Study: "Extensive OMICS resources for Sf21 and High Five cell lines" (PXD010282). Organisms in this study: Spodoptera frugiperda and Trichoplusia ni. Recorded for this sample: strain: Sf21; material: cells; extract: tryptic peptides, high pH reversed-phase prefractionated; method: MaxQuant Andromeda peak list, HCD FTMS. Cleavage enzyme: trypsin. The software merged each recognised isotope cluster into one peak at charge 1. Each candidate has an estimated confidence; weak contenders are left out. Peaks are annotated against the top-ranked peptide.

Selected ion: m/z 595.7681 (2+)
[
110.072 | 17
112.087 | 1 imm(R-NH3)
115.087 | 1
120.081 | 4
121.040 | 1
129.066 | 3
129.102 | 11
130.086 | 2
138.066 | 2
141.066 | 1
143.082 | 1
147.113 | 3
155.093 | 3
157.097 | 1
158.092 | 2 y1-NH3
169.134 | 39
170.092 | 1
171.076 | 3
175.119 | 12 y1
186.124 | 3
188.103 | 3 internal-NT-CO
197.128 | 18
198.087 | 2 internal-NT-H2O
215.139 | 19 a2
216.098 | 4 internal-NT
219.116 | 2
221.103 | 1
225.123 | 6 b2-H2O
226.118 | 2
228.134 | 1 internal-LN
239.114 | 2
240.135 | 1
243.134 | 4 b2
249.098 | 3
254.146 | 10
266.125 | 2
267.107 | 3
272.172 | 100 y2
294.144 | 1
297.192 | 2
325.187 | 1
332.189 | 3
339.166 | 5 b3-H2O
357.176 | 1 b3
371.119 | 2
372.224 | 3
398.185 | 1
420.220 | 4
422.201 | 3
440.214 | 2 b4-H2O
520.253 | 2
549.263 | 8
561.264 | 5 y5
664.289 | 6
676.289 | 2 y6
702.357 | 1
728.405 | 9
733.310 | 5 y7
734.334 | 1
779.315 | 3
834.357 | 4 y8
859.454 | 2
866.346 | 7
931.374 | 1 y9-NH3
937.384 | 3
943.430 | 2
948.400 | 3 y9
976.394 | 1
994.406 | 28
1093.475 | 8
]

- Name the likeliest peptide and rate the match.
  ELNTGDSSDPR
Certainty: firm